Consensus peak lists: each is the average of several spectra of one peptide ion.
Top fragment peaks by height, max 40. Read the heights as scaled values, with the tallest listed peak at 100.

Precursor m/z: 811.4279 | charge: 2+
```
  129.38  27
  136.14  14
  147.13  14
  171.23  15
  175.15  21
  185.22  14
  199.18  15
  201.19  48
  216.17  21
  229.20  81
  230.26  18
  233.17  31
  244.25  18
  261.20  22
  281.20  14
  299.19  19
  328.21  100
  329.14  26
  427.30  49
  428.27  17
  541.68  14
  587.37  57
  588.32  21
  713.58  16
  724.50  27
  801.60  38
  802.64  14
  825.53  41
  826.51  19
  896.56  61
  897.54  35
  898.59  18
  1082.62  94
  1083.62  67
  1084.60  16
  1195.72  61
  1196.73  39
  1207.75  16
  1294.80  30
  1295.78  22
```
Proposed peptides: {"DLVVLWATHPWER": 0.99}
Modifications: none
Theoretical neutral mass: 1620.8413 Da
Cleavages seen: 9 of 12
Order not shown by the fragments: D1-L2, P10-E12
Explained peaks: 175.15 -> y1+ | 587.37 -> y4+ | 724.50 -> y5+ | 825.53 -> y6+ | 896.56 -> y7+ | 1082.62 -> y8+ | 1195.72 -> y9+ | 1294.80 -> y10+ | 229.20 -> b2+ | 328.21 -> b3+ | 427.30 -> b4+ | 201.19 -> a2+ | 428.27 -> b4+ isotope | 588.32 -> y4+ isotope | 826.51 -> y6+ isotope | 897.54 -> y7+ isotope | 1083.62 -> y8+ isotope | 1196.73 -> y9+ isotope | 1295.78 -> y10+ isotope

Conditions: The sample was obtained from Zea mays. Fragmentation technique: HCD. Fragment masses are of low resolution, good to about 0.5 m/z.